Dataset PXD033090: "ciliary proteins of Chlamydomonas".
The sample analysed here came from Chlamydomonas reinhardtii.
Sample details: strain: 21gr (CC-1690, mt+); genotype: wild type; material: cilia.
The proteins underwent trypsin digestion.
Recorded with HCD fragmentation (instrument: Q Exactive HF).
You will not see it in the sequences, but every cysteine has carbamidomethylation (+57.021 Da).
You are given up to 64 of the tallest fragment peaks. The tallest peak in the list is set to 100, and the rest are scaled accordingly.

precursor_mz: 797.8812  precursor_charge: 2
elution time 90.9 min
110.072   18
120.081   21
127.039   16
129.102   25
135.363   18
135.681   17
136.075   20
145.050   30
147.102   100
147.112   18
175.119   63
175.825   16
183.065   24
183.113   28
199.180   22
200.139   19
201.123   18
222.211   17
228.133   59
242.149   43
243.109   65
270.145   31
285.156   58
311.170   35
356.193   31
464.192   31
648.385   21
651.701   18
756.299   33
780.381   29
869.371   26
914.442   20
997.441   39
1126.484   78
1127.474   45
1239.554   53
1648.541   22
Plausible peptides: {"LNGAIEQLYECER": "99%"}
Monoisotopic mass: 1593.7457 Da | Precursor mass error: +1.3 ppm | Intensity explained: 44% | Cleavages seen: 8 of 12 | Protein: Uncharacterized protein (CHLRE_13g570200v5, A0A2K3CZL6) | Residues: 39-51 | Protein's organism: Chlamydomonas reinhardtii | Neutral mass: 1593.748 Da | Order not shown by the fragments: L1-N2, Q7-L8, Y9-E10, C11-E12
Interpreted peaks:
y8 1126.484
internal NGA 243.109
y1 175.119
b2 228.133
b3 285.156
internal QL 242.149
y7 997.441
y5 756.299
y3 464.192
b4 356.193
imm(Y) 136.075
a2 200.139